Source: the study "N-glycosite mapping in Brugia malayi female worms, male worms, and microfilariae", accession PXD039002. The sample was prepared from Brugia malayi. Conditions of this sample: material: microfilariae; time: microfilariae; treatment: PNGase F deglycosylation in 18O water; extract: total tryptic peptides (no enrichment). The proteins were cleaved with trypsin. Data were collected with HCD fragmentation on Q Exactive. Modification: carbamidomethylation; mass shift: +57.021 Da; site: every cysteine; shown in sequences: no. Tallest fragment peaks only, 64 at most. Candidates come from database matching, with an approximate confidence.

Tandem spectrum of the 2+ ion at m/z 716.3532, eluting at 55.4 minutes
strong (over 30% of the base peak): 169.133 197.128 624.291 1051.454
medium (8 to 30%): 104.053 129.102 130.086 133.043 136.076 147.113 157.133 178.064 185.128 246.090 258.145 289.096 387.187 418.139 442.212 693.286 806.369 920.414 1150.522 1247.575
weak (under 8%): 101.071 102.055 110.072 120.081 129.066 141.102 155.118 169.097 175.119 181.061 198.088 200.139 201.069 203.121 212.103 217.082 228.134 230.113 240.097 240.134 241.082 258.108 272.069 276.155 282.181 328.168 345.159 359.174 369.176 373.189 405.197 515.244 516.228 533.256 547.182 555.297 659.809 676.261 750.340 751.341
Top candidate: LAPVMNICQEEK
Confidence: 0.99
Alternatives: n/a
Modifications: only the fixed ones
Formula: C60H102N16O20S2
Theoretical neutral mass: 1430.6898 Da
Observed mass: 1430.692 Da
Residues whose order the peaks leave open: none
Labelled peaks:
| m/z | ion |
|---|---|
| 101.071 | imm Q |
| 102.055 | imm E |
| 104.053 | imm M |
| 129.102 | y1-H2O |
| 130.086 | y1-NH3 |
| 133.043 | imm C(cam) |
| 141.102 | int. AP-CO |
| 147.113 | y1 |
| 157.133 | a2 |
| 169.097 | int. AP |
| 169.133 | int. PV-CO |
| 185.128 | b2 |
| 197.128 | int. PV |
| 200.139 | int. NI-CO |
| 228.134 | int. NI |
| 230.113 | int. QE-CO |
| 240.097 | int. QE-H2O |
| 246.090 | int. MN |
| 258.108 | int. QE |
| 258.145 | y2-H2O |
| 276.155 | y2 |
| 282.181 | b3 |
| 289.096 | int. CQ |
| 328.168 | int. PVM |
| 345.159 | int. VMN |
| 359.174 | int. MNI |
| 387.187 | y3-H2O |
| 405.197 | y3 |
| 418.139 | int. CQE |
| 442.212 | int. PVMN |
| 515.244 | y4-H2O |
| 516.228 | y4-NH3 |
| 533.256 | y4 |
| 547.182 | int. CQEE |
| 555.297 | int. PVMNI |
| 624.291 | y10++ |
| 659.809 | y11++ |
| 676.261 | y5-NH3 |
| 693.286 | y5 |
| 806.369 | y6 |
| 920.414 | y7 |
| 1051.454 | y8 |
| 1150.522 | y9 |
| 1247.575 | y10 |